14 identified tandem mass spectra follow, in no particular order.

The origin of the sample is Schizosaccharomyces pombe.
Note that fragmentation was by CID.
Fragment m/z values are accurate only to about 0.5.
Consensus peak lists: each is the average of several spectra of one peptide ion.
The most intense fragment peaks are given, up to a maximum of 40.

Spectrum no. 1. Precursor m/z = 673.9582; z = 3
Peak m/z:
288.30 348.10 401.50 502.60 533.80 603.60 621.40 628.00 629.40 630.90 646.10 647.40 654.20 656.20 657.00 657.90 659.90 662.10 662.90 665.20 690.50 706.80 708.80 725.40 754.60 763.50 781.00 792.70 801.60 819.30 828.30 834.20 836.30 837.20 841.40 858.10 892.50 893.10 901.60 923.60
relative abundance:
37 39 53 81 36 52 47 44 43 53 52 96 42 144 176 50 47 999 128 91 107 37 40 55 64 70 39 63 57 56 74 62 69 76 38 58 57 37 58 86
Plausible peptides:
1. AFEFDDDDNNM[+15.9949]STTLLR (confidence 0.99)
PTMs: oxidation on M11; Protein's organism: Schizosaccharomyces pombe
Assignments:
288.30 y2 +LR
401.50 y3 +L
502.60 y4 +T
603.60 y5 +T
690.50 y6 +S
763.50 y13^2
837.20 y14^2 +F
901.60 y15^2 +E
725.40 b6
923.60 b16^2
657.00 b11-H2O^2

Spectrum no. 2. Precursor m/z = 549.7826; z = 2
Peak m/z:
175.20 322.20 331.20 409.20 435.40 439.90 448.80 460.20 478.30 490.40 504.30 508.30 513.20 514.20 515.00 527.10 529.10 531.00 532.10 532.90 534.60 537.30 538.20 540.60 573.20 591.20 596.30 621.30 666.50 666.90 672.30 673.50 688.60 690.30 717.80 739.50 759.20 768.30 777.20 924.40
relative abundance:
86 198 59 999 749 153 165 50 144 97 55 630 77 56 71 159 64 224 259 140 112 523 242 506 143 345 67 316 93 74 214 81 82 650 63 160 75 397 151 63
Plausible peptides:
1. DSQFLVSFR (confidence 0.99)
PTMs: none; Protein's organism: Schizosaccharomyces pombe
Assignments:
175.20 y1 +R
322.20 y2 +F
409.20 y3 +S
508.30 y4 +V
621.30 y5 +L
768.30 y6 +F
448.80 y7^2 +Q
331.20 b3 +DSQ
478.30 b4 +F
591.20 b5 +L
690.30 b6 +V
777.20 b7 +S
924.40 b8 +F
439.90 y7-H2O^2
460.20 b4-H2O
573.20 b5-H2O
672.30 b6-H2O
759.20 b7-H2O
540.60 prec-H2O^2

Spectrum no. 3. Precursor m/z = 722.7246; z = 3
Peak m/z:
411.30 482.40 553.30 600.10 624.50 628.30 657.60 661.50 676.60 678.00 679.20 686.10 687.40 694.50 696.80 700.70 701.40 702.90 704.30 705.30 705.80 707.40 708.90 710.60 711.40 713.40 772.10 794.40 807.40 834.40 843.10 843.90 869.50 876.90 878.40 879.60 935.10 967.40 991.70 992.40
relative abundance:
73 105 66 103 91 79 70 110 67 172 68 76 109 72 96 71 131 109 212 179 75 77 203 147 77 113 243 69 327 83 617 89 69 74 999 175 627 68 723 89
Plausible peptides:
1. ALLLAAATSVGLYAYFQHEK (confidence 0.90)
PTMs: none; Protein's organism: Schizosaccharomyces pombe
Assignments:
600.10 y9^2
628.30 y10^2 +G
678.00 y11^2 +V
772.10 y13^2 +TS
807.40 y14^2 +A
843.10 y15^2 +A
878.40 y16^2 +A
935.10 y17^2 +L
991.70 y18^2 +L
661.50 y18^3
411.30 b4
482.40 b5 +A
553.30 b6 +A
624.50 b7 +A
707.40 b8-H2O
794.40 b9-H2O

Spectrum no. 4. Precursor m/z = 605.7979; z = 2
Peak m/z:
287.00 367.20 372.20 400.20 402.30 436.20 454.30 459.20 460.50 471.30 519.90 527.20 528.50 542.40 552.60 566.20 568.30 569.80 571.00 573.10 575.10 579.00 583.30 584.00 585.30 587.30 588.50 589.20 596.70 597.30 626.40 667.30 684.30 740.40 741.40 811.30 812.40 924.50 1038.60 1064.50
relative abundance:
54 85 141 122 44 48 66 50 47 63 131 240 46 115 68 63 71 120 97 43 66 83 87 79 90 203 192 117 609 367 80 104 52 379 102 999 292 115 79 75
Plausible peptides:
1. ATNIANVC[+57.0215]GYK (confidence 0.99)
PTMs: carbamidomethylation on C8; Protein's organism: Schizosaccharomyces pombe
Assignments:
367.20 y3 +GYK
527.20 y4 +C[+57.0215]
626.40 y5 +V
740.40 y6 +N
811.30 y7 +A
924.50 y8 +I
1038.60 y9 +N
519.90 y9^2
287.00 b3 +ATN
400.20 b4 +I
471.30 b5 +A
585.30 b6 +N
684.30 b7 +V
1064.50 b10 +C[+57.0215]GY
454.30 b5-NH3
568.30 b6-NH3
667.30 b7-NH3
372.20 a4
596.70 prec-H2O^2
741.40 y6 M+1
812.40 y7 M+1

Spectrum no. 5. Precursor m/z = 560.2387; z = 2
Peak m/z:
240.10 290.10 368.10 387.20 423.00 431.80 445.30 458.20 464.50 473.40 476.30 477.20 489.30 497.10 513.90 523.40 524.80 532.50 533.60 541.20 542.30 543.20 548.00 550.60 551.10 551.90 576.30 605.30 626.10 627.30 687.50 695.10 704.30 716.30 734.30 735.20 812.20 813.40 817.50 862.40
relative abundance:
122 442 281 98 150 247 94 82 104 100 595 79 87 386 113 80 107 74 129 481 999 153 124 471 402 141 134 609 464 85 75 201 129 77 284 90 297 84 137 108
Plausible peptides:
1. EQQEEWDR (confidence 0.99)
PTMs: none; Protein's organism: Schizosaccharomyces pombe
Assignments:
290.10 y2 +DR
476.30 y3 +W
605.30 y4 +E
734.30 y5 +E
862.40 y6 +Q
431.80 y6^2
458.20 y3-H2O
716.30 y5-H2O
240.10 b2-H2O
551.10 prec-H2O^2
477.20 y3 M+1
735.20 y5 M+1

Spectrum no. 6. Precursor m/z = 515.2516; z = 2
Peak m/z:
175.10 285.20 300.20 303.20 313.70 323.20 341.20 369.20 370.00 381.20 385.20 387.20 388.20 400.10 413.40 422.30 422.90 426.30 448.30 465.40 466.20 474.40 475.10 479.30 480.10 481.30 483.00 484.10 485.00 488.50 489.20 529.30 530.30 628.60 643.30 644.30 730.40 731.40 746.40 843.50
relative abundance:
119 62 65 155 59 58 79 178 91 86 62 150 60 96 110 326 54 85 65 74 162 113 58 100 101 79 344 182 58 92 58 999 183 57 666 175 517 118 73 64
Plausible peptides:
1. ADLSNPEQR (confidence 0.99)
PTMs: none; Protein's organism: Schizosaccharomyces pombe
Assignments:
175.10 y1 +R
303.20 y2 +Q
529.30 y4 +PE
643.30 y5 +N
730.40 y6 +S
843.50 y7 +L
422.30 y7^2
300.20 b3 +ADL
387.20 b4 +S
285.20 y2-H2O
413.40 y7-H2O^2
369.20 b4-H2O
530.30 y4 M+1
644.30 y5 M+1
731.40 y6 M+1

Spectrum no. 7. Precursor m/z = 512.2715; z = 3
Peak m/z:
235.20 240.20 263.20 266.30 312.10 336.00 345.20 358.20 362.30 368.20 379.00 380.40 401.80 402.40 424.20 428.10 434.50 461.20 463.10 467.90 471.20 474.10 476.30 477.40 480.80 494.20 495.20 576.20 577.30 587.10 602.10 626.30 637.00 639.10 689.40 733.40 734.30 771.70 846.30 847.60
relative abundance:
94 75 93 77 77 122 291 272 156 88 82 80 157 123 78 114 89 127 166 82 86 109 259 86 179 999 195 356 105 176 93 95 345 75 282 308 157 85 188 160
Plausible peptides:
1. DFLDEILLDVSQK (confidence 0.99)
PTMs: none; Protein's organism: Schizosaccharomyces pombe
Assignments:
362.30 y3 +SQK
461.20 y4 +V
576.20 y5 +D
689.40 y6 +L
401.80 y7^2 +L
637.00 y11^2
263.20 b2 +DF
733.40 b6
846.30 b7 +L
424.20 b7^2
235.20 a2
345.20 y6^2 or y3-NH3
358.20 b3-H2O or b6-H2O^2
577.30 y5 M+1
734.30 b6 M+1

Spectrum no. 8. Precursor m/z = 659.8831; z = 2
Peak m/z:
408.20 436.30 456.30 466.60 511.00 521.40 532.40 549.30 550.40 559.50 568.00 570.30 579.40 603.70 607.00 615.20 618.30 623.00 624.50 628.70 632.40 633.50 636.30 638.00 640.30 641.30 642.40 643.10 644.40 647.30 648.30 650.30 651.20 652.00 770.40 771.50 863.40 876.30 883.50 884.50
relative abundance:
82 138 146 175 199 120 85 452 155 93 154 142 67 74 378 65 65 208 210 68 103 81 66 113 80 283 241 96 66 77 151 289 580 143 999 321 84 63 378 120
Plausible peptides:
1. IANHILSNPALR (confidence 0.99)
PTMs: none; Protein's organism: Schizosaccharomyces pombe
Assignments:
456.30 y4
570.30 y5 +N
770.40 y7 +LS
883.50 y8 +I
511.00 y9^2 +H
568.00 y10^2 +N
436.30 b4
549.30 b5 +I
863.40 b8 +LSN
640.30 y6-NH3
644.40 b6-H2O
408.20 a4
651.20 prec-H2O^2
550.40 b5 M+1
771.50 y7 M+1
884.50 y8 M+1

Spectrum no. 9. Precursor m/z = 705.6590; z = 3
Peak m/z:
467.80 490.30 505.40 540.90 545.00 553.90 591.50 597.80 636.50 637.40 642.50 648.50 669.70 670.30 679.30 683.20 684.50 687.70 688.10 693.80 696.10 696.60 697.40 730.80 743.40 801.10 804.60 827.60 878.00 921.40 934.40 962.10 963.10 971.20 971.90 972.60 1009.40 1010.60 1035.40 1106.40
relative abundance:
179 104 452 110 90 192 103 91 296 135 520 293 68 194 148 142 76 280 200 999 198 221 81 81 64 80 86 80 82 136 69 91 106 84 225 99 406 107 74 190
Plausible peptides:
1. ATPSSADAGYNAPSSTFESVR (confidence 0.90)
PTMs: none; Protein's organism: Schizosaccharomyces pombe
Assignments:
490.30 y4
1009.40 y9
505.40 y9^2
540.90 y10^2 +A
597.80 y11^2 +N
679.30 y12^2 +Y
743.40 y14^2 +AG
801.10 y15^2 +D
971.90 y19^2
1035.40 b11
1106.40 b12 +A
553.90 b12^2
878.00 b18^2
971.20 b20^2 +SV
827.60 y16-H2O^2
730.80 b16-H2O^2
804.60 b17-H2O^2
962.10 b20-H2O^2
921.40 b10 or b19^2
1010.60 y9 M+1

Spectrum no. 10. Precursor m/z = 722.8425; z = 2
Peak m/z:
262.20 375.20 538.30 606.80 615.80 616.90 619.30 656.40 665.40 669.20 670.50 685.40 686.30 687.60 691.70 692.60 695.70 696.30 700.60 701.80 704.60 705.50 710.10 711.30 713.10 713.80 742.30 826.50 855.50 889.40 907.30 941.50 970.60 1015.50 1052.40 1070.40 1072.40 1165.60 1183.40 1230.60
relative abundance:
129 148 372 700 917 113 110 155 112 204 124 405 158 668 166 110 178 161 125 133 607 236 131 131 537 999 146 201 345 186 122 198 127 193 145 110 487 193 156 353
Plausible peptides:
1. DVGTGC[+57.0215]GLFYIDK (confidence 0.99)
PTMs: carbamidomethylation on C6; Protein's organism: Schizosaccharomyces pombe
Assignments:
262.20 y2 +DK
375.20 y3 +I
538.30 y4 +Y
685.40 y5 +F
855.50 y7 +GL
1015.50 y8 +C[+57.0215]
1072.40 y9 +G
1230.60 y11 +GT
615.80 y11^2
665.40 y12^2 +V
907.30 b9
1070.40 b10 +Y
606.80 y11-H2O^2
656.40 y12-H2O^2
742.30 b8-H2O
889.40 b9-H2O
1052.40 b10-H2O
1165.60 b11-H2O
619.30 a7
713.80 prec-H2O^2
686.30 y5 M+1

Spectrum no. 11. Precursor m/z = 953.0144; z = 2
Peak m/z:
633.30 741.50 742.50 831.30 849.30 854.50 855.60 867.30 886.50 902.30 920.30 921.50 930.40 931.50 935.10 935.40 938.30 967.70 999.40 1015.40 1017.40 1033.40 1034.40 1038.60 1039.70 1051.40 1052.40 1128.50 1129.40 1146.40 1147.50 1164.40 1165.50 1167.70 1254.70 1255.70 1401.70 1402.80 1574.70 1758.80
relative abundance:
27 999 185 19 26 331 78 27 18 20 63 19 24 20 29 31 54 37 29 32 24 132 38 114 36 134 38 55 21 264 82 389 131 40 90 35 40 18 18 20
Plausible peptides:
1. ESSEAFSEALIPSLLALK (confidence 0.99)
PTMs: none; Protein's organism: Schizosaccharomyces pombe
Assignments:
741.50 y7
854.50 y8 +I
967.70 y9 +L
1038.60 y10 +A
1167.70 y11 +E
1254.70 y12 +S
1401.70 y13 +F
867.30 b8
938.30 b9 +A
1051.40 b10 +L
1164.40 b11 +I
1574.70 b15
633.30 b6-H2O
849.30 b8-H2O
920.30 b9-H2O
1033.40 b10-H2O
1146.40 b11-H2O
742.50 y7 M+1
855.60 y8 M+1
1039.70 y10 M+1
1052.40 b10 M+1
1147.50 b11-H2O M+1
1165.50 b11 M+1
1255.70 y12 M+1
1402.80 y13 M+1

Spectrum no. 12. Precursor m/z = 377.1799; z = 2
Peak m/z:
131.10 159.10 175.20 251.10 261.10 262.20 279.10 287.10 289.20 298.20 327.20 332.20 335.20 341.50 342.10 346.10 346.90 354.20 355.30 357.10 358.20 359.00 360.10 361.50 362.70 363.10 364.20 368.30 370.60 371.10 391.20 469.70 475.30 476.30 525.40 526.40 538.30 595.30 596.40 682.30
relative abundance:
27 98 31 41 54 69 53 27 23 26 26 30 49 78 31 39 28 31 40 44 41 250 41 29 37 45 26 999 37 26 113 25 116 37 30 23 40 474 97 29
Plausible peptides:
1. ASGFSER (confidence 0.98)
PTMs: none; Protein's organism: Schizosaccharomyces pombe
Assignments:
175.20 y1 +R
391.20 y3 +SE
538.30 y4 +F
595.30 y5 +G
298.20 y5^2
682.30 y6 +S
159.10 b2 +AS
363.10 b4 +GF
287.10 y2-NH3
131.10 a2
335.20 a4
368.30 prec-H2O^2
596.40 y5 M+1

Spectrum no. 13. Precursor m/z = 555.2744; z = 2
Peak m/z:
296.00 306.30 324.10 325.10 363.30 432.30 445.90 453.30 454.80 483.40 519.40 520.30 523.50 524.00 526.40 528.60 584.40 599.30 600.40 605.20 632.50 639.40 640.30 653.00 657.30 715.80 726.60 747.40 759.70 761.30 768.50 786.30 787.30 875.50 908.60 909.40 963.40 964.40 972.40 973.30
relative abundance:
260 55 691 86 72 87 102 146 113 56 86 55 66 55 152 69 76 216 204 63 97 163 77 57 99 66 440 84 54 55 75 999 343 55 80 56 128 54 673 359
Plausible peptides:
1. HWFLYTDK (confidence 0.99)
PTMs: none; Protein's organism: Schizosaccharomyces pombe
Assignments:
363.30 y3 +TDK
526.40 y4 +Y
639.40 y5 +L
786.30 y6 +F
972.40 y7 +W
324.10 b2 +HW
584.40 b4 +FL
747.40 b5 +Y
963.40 b7 +TD
768.50 y6-H2O
306.30 b2-H2O
453.30 b3-H2O
296.00 a2
640.30 y5 M+1
787.30 y6 M+1
964.40 b7 M+1
973.30 y7 M+1

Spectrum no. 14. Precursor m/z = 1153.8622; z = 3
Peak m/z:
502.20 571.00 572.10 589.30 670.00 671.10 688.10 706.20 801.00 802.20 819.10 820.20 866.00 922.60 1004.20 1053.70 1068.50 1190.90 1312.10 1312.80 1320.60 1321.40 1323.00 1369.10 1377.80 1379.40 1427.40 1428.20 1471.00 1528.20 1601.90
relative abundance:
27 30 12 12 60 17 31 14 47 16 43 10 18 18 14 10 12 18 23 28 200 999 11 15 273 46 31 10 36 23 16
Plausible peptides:
1. EQM[+15.9949]DSVIPYC[+57.0215]DYVIGNEAEILSYGENHGIK (confidence 0.90)
PTMs: oxidation on M3 and carbamidomethylation on C10; Protein's organism: Schizosaccharomyces pombe
Assignments:
1321.40 y23^2
1377.80 y24^2 +I
1427.40 y25^2 +V
1471.00 y26^2 +S
1528.20 y27^2 +D
819.10 b7
1312.10 y23-H2O^2
688.10 b6-H2O
801.00 b7-H2O
820.20 b7 M+1